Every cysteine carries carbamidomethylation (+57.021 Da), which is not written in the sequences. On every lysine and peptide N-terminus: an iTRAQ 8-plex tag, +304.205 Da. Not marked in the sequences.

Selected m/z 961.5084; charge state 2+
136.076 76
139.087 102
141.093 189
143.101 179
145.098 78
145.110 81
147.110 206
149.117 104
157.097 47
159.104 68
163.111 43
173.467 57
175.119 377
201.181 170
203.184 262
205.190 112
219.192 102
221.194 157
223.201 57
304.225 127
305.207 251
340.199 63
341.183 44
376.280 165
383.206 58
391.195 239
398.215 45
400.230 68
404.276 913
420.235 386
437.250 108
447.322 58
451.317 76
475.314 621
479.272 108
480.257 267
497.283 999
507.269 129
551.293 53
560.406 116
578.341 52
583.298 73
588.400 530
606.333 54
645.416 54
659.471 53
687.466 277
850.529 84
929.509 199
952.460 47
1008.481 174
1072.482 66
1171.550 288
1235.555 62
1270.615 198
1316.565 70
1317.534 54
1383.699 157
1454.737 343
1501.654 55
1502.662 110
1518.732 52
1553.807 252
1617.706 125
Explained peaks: 175.12 -> y1 +R | 400.23 -> y4 +PGA | 497.28 -> y5 +P | 1072.48 -> y10 | 1235.56 -> y11 +Y | 1518.73 -> y14 +ALV | 404.28 -> b1 +V | 475.31 -> b2 +A | 588.40 -> b3 +L | 687.47 -> b4 +V | 850.53 -> b5 +Y | 383.21 -> y4-NH3 | 480.26 -> y5-NH3 | 1008.48 -> y10-CH4SO | 1171.55 -> y11-CH4SO | 1270.62 -> y12-CH4SO | 1383.70 -> y13-CH4SO | 1454.74 -> y14-CH4SO | 376.28 -> a1 | 447.32 -> a2 | 560.41 -> a3 | 659.47 -> a4 | 929.51 -> parent-CH4SO++ | 136.08 -> imm(Y)
Likeliest peptide: VALVYGQM[+15.9949]NEPPGAR (near certain, 99%)
Modified residues: oxidation on M8; Precursor error: -0.6 ppm; Share of listed intensity explained: 57%; Bonds covered: 8 of 14; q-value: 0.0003

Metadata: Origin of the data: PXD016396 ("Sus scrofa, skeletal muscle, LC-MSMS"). Organism of origin: Sus scrofa domesticus. Experimental condition: run type: fraction series; strain: Duroc x Landrace x Large White crossbred; material: longissimus dorsi skeletal muscle; multiplexed diets: control (1.31% lysine), lysine deficiency (0.83% lysine), lysine rescue, pooled reference; fraction: 8. The peptides come from proteins digested with trypsin. Instrument used: Orbitrap Fusion. Fragmentation used: HCD.